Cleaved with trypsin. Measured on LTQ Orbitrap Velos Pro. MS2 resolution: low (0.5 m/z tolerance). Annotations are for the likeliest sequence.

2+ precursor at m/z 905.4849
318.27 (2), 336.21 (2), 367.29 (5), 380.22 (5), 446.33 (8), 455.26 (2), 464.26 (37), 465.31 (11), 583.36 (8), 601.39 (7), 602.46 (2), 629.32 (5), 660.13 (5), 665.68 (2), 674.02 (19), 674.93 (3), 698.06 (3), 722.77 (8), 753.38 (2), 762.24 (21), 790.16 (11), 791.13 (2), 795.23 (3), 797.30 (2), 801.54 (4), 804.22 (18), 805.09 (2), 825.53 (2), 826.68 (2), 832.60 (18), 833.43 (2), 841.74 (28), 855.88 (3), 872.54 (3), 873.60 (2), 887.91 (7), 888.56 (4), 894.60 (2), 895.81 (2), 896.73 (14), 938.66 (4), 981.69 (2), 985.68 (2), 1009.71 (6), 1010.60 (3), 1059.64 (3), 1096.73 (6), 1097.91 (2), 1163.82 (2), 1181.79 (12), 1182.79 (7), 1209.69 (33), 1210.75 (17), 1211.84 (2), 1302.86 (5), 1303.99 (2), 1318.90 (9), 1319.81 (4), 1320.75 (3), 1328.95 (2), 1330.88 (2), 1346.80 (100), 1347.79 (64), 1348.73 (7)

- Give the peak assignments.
  m/z 367.29: y3
m/z 464.26: y4
m/z 801.54: y7
m/z 872.54: y8
m/z 1181.79: y11
m/z 762.24: y15++
m/z 629.32: b7
m/z 825.53: b9
m/z 938.66: b10
m/z 1009.71: b11
m/z 1096.73: b12
m/z 1209.69: b13
m/z 1346.80: b14
m/z 674.02: b14++
m/z 722.77: b15++
m/z 804.22: b16++
m/z 832.60: b17++
m/z 446.33: y4-H2O
m/z 583.36: y5-H2O
m/z 1163.82: y11-H2O
m/z 455.26: b6-H2O
m/z 981.69: a11
m/z 896.73: precursor-H2O++
m/z 465.31: y4 M+1
m/z 873.60: y8 M+1
m/z 1010.60: b11 M+1
m/z 1097.91: b12 M+1
m/z 1182.79: y11 M+1
m/z 1210.75: b13 M+1
m/z 1347.79: b14 M+1

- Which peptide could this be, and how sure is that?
  SAEGGARPVIASIHPYGK
Confidence: near certain, 99%
Runners-up: none in contention